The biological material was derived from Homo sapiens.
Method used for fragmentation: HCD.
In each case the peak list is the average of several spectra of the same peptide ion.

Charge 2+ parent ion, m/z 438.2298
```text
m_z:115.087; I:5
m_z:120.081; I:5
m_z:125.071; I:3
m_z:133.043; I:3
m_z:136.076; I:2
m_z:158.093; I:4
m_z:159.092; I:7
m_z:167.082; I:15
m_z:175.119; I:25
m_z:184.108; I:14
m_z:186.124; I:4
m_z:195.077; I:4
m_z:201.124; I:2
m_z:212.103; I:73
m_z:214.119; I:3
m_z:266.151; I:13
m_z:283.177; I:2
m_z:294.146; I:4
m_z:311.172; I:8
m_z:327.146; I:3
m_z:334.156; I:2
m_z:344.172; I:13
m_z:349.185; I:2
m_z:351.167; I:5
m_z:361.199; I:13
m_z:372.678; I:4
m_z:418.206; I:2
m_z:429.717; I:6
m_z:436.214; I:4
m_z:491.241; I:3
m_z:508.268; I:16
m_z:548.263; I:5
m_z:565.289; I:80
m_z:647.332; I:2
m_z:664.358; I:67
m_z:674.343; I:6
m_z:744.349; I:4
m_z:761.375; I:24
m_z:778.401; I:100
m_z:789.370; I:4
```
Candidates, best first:
#1 PNVGFWR: 99%
Matched intensity: 88%
Protein match: Dual specificity protein phosphatase 14 (DUSP14, O95147)
Order not fixed by the main ion series: none
Fragment matches: 120.081 (immonium F); 158.093 (y1-NH3); 159.092 (immonium W); 175.119 (y1); 184.108 (a2); 186.124 (internal NV-CO); 195.077 (b2-NH3); 212.103 (b2); 214.119 (internal NV); 283.177 (a3); 294.146 (b3-NH3); 311.172 (b3); 334.156 (internal FW); 344.172 (y2-NH3); 351.167 (b4-NH3); 361.199 (y2); 418.206 (internal NVGF); 429.717 (prec-NH3^2+); 491.241 (y3-NH3); 508.268 (y3); 548.263 (y4-NH3); 565.289 (y4); 647.332 (y5-NH3); 664.358 (y5); 761.375 (y6-NH3); 778.401 (y6)